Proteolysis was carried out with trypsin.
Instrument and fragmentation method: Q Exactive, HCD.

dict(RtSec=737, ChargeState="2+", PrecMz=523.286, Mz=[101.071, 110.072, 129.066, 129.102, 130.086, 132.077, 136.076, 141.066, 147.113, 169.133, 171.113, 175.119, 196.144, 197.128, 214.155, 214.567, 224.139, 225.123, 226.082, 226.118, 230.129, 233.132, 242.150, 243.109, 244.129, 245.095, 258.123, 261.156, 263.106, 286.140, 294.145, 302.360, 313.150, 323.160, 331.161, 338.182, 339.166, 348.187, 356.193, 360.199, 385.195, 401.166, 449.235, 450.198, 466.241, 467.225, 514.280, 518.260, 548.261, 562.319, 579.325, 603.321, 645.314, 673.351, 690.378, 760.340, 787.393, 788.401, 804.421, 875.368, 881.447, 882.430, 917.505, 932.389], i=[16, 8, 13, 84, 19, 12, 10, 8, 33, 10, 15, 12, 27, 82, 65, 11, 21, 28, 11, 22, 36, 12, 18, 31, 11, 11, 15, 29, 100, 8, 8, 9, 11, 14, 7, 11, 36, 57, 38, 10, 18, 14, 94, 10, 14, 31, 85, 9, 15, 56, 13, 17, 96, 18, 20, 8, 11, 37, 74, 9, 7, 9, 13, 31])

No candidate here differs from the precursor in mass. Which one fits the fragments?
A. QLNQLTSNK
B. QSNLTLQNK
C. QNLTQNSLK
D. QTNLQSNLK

The answer is QLNQLTSNK, option A. Compare the matched b and y ions: 11 for A, 3 for B, 5 for C and 2 for D.

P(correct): 99%
Ion assignments: 101.071 a1; 129.102 y1-H2O; 130.086 y1-NH3; 147.113 y1; 214.155 a2; 224.139 b2-H2O; 225.123 y4++; 242.150 b2; 243.109 internal NQ; 244.129 y2-NH3; 261.156 y2; 331.161 y3-NH3; 338.182 b3-H2O; 339.166 b3-NH3; 348.187 y3; 356.193 b3; 449.235 y4; 466.241 b4-H2O; 467.225 b4-NH3; 514.280 precursor-H2O++; 562.319 y5; 579.325 b5-H2O; 673.351 y6-NH3; 690.378 y6; 787.393 y7-NH3; 804.421 y7; 881.447 b8-H2O; 882.430 b8-NH3; 917.505 y8